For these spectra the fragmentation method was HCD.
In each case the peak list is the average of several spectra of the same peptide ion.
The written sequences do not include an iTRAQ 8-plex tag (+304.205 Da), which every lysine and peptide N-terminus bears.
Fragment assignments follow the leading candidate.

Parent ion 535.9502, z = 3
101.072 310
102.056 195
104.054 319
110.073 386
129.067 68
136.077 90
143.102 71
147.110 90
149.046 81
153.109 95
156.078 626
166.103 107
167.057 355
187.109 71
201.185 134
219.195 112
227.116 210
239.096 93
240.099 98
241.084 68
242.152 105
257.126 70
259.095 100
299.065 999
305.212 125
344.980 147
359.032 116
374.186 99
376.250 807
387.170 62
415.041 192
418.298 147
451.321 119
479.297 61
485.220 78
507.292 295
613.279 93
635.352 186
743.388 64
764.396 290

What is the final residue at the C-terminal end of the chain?
Histidine, symbol H.

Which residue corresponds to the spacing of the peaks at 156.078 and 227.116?
The interval measures 71.038 and matches alanine (A), residue mass 71.037.

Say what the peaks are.
156.078  y1 +H
227.116  y2 +A
374.186  y3 +F
743.388  y6 +LQQ
376.250  b1 +A
507.292  b2 +M
635.352  b3 +Q
764.396  b4 +E
485.220  y4-NH3
613.279  y5-NH3
479.297  a2
242.152  int(LQ)
257.126  int(QQ)
101.072  immonium Q
102.056  immonium E
104.054  immonium M
110.073  immonium H
305.212  cleaved tag

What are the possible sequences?
AMQEVLQQFAH
Estimated probability: 99%
Other contenders: none